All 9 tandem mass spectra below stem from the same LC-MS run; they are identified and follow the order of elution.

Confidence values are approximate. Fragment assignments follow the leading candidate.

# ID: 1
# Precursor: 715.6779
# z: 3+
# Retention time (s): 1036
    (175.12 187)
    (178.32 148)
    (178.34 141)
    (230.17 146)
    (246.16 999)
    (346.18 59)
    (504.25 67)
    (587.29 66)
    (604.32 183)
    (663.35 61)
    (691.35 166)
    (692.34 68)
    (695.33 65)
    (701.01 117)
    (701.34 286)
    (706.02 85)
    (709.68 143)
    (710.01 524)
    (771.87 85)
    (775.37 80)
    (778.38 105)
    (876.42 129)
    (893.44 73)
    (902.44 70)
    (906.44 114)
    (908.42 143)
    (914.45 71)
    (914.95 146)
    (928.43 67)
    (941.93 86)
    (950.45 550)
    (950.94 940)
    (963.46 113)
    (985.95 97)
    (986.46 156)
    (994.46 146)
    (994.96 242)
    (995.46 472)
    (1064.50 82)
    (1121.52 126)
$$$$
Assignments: y1 at 175.12, cleaved tag at 230.17, y2 at 246.16, y6^2 at 346.18, y5-17 at 587.29, b4 at 604.32, a5 at 663.35, b5 at 691.35, p-18^3 at 709.68, p-17^3 at 710.01, y7-17 at 775.37, b6 at 778.38, y8-17 at 876.42, y8 at 893.44, b7 at 906.44, b17-17^2 at 941.93, b17^2 at 950.45, b17^2 M+1 at 950.94, y9-17 at 963.46, b18^2 at 985.95, b18^2 M+1 at 986.46, b9 at 1064.50, y11-17 at 1121.52
Assignment: [+229.1629]-TGSESSQTGTSTTSSRN[+0.9840]AR
Confidence in the match: 0.98

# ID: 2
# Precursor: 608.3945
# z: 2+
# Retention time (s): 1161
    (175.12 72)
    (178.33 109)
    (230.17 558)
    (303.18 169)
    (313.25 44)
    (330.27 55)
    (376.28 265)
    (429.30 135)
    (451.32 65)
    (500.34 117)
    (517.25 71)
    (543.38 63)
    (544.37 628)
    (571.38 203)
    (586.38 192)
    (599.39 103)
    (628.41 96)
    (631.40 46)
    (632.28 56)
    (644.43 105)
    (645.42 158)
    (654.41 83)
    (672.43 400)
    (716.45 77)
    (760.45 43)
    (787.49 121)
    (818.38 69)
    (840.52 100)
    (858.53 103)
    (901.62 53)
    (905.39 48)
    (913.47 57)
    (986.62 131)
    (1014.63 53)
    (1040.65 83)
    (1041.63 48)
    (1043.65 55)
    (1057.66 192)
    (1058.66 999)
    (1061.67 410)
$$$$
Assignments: cleaved tag at 230.17, a1 at 330.27, y1 at 376.28, b2 at 429.30, b3 at 500.34, a4 at 543.38, y3 at 544.37, b4 at 571.38, p-18^2 at 599.39, a5 at 644.43, y4 at 645.42, b5-18 at 654.41, b5 at 672.43, y5 at 716.45, y6 at 787.49, b7 at 840.52, y7 at 858.53
Assignment: K[+229.1629]AAATPAK[+229.1629]
Confidence in the match: 0.85
Alternative assignments: [+229.1629]-KAAATPAK[+229.1629] [0.05]
The doubt is over which residue is modified.

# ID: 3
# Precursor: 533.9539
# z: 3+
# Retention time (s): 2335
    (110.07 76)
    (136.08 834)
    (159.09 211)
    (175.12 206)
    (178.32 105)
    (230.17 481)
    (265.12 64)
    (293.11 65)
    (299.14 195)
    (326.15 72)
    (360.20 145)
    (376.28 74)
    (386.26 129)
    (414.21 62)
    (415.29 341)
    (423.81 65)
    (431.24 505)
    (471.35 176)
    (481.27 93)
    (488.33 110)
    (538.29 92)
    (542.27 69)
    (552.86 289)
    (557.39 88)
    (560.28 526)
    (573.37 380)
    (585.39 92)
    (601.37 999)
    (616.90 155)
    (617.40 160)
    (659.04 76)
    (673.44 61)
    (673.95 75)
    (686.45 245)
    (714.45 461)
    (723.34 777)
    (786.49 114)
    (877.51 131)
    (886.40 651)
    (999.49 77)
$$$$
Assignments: immonium Y at 136.08, immonium W at 159.09, y1 at 175.12, cleaved tag at 230.17, int. YE-28 at 265.12, int. YE at 293.11, y3 at 360.20, y4-17 at 414.21, b2 at 415.29, y4 at 431.24, y5-18 at 542.27, y5 at 560.28, a3 at 573.37, b3 at 601.37, a4 at 686.45, b4 at 714.45, y6 at 723.34, b5 at 877.51, y7 at 886.40, y8 at 999.49
Assignment: K[+229.1629]GWLYYEAGQR
Confidence in the match: 0.98

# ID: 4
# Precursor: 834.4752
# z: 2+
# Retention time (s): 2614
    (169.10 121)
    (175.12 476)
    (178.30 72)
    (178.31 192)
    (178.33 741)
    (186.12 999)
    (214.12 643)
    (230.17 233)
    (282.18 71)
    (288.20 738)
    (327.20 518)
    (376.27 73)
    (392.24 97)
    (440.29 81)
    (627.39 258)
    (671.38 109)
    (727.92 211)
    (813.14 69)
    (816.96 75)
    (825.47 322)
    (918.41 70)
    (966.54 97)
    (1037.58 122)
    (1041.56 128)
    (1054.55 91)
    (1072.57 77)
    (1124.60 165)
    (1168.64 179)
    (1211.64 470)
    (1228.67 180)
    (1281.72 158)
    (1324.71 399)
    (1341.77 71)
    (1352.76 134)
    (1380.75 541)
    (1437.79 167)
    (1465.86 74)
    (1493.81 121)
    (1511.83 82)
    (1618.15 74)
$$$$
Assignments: y1 at 175.12, a2 at 186.12, b2 at 214.12, y2 at 288.20, b3 at 327.20, b4 at 440.29, y5 at 627.39, y12^2 at 671.38, y13^2 at 727.92, p-18^2 at 825.47, y8-17 at 966.54, y9-17 at 1037.58, b10 at 1041.56, y10-17 at 1124.60, y11-17 at 1211.64, y11 at 1228.67, y12-17 at 1324.71, y12 at 1341.77, a13 at 1352.76, b13 at 1380.75, y13-17 at 1437.79, b14 at 1493.81
Assignment: NVIISSAAERPLEIR
Confidence in the match: 0.90

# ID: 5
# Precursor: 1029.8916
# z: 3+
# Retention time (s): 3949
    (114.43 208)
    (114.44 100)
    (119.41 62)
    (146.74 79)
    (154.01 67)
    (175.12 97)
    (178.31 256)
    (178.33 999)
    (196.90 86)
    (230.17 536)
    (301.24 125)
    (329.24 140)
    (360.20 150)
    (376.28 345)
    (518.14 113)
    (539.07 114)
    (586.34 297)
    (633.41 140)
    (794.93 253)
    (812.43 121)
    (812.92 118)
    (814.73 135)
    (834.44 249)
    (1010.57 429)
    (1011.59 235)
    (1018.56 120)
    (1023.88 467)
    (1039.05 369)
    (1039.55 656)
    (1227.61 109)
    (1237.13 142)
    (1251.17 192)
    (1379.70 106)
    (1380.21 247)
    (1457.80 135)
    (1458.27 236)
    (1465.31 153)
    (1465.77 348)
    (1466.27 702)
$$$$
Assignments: cleaved tag at 230.17, a1 at 301.24, b1 at 329.24, y1 at 376.28, b4 at 586.34, y4 at 633.41, y12^2 at 812.43, y7 at 1010.57, p-17^3 at 1023.88, b14^2 at 1039.05, b14^2 M+1 at 1039.55, y17^2 at 1251.17
Assignment: [+229.1629]-VAADVK[+229.1629]EYERENVDTFEASVK[+229.1629] selected as M+1
Confidence in the match: 0.90

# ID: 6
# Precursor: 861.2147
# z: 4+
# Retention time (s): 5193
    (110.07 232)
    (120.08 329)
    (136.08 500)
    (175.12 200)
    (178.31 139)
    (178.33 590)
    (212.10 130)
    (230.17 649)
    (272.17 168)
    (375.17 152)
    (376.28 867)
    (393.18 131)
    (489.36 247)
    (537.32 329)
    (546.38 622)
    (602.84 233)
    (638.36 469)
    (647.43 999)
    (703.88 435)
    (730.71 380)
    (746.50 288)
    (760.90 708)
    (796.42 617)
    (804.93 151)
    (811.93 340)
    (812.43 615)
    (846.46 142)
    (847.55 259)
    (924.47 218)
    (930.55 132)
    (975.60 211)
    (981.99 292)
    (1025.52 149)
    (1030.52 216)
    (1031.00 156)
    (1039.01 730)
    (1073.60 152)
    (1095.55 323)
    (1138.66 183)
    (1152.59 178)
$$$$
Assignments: immonium Y at 136.08, cleaved tag at 230.17, int. YQT-18 at 375.17, y1 at 376.28, int. YQT at 393.18, y2 at 489.36, b5^2 at 537.32, y3 at 546.38, b6^2 at 602.84, b7^2 at 638.36, y4 at 647.43, b8^2 at 703.88, y5 at 746.50, b9^2 at 760.90, b10^2 at 796.42, y6 at 847.55, b12^2 at 924.47, y7 at 975.60, b13^2 at 981.99, b14^2 at 1039.01, b15^2 at 1095.55, y8 at 1138.66
Assignment: [+229.1629]-LK[+229.1629]EEDMAMNAQQDNILYQTVTGLK[+229.1629] selected as M+1
Confidence in the match: 0.99

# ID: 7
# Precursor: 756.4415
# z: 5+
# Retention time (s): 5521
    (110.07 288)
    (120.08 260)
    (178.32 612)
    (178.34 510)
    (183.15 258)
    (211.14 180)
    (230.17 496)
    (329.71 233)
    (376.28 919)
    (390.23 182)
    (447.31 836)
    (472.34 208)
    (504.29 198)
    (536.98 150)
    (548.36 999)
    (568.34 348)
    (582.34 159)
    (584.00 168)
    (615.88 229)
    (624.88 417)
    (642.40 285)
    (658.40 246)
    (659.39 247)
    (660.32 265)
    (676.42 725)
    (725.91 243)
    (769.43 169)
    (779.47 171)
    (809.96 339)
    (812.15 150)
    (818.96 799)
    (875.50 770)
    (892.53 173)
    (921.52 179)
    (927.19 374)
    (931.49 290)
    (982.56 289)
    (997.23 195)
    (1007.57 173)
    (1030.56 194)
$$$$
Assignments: immonium H at 110.07, int. PL-28 at 183.15, int. PL at 211.14, cleaved tag at 230.17, y4-18^2 at 329.71, y1 at 376.28, y2 at 447.31, y3 at 548.36, b8^2 at 568.34, b14^3 at 584.00, b9-18^2 at 615.88, b9^2 at 624.88, y4-18 at 658.40, y4-17 at 659.39, y4 at 676.42, b11^2 at 725.91, b12^2 at 769.43, b13-18^2 at 809.96, b18^3 at 812.15, b13^2 at 818.96, b14^2 at 875.50, b21^3 at 927.19, b16^2 at 982.56, b23^3 at 997.23
Assignment: VAIEHLDK[+229.1629]ISDSVLVDIK[+229.1629]DTEPLIQTAK[+229.1629]
Confidence in the match: 0.99

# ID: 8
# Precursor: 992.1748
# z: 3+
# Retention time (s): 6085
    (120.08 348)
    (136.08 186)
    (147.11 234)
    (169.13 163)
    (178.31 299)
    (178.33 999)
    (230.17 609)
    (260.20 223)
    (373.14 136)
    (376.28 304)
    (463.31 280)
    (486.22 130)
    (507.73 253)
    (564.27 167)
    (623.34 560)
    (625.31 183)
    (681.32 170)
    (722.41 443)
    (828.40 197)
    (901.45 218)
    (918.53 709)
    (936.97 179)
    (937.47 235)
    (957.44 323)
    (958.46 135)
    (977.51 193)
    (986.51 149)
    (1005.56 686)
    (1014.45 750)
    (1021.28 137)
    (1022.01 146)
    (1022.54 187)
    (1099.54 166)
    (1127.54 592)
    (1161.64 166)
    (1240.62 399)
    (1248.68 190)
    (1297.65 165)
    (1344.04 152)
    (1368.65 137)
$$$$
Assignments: immonium F at 120.08, cleaved tag at 230.17, int. GAED at 373.14, y1 at 376.28, y2 at 463.31, y3 at 623.34, b4 at 681.32, y4 at 722.41, b5 at 828.40, y6 at 918.53, b6 at 957.44, y7 at 1005.56, b7 at 1014.45, a8 at 1099.54, b8 at 1127.54, y9 at 1161.64, b9 at 1240.62, y10 at 1248.68, b10 at 1297.65
Assignment: [+229.1629]-SC[+57.0215]FGFEGLLGAEDLSGVSPVVC[+57.0215]SK[+229.1629] selected as M+1
Confidence in the match: 0.99

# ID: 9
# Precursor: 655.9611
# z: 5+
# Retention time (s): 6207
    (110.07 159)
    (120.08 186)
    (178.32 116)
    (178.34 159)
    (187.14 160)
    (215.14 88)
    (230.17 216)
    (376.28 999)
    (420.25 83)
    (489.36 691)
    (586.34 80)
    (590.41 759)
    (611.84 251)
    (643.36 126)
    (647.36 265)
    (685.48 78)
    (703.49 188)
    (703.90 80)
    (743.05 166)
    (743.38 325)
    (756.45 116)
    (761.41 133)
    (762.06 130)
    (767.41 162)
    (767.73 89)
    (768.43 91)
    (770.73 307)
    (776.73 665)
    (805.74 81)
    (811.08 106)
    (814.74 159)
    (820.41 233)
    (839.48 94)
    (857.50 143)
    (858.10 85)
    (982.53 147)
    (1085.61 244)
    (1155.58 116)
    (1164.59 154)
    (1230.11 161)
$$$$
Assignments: immonium H at 110.07, immonium F at 120.08, int. LT-28 at 187.14, int. LT at 215.14, cleaved tag at 230.17, y1 at 376.28, y2 at 489.36, b3 at 586.34, y3 at 590.41, b9^2 at 611.84, b4 at 643.36, b10^2 at 647.36, y4-18 at 685.48, y4 at 703.49, b11^2 at 703.90, b18^3 at 743.05, b18^3 M+1 at 743.38, b5 at 756.45, b12^2 at 761.41, b19^3 at 776.73, b20^3 at 820.41, b6-18 at 839.48, b6 at 857.50, b21^3 at 858.10, b8 at 1085.61, b19-18^2 at 1155.58, b19^2 at 1164.59, b20^2 at 1230.11
Assignment: [+229.1629]-DLQGLTVEHAIDSFREGETMILTLK[+229.1629] selected as M+1
Confidence in the match: 0.99

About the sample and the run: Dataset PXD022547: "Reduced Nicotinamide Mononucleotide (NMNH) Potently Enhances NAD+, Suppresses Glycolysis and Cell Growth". This sample is of Homo sapiens origin. Sample conditions: material: cultured cells. Digestion was done with trypsin. The peptide ions were fragmented by HCD; the mass spectrometer was Orbitrap Fusion Lumos.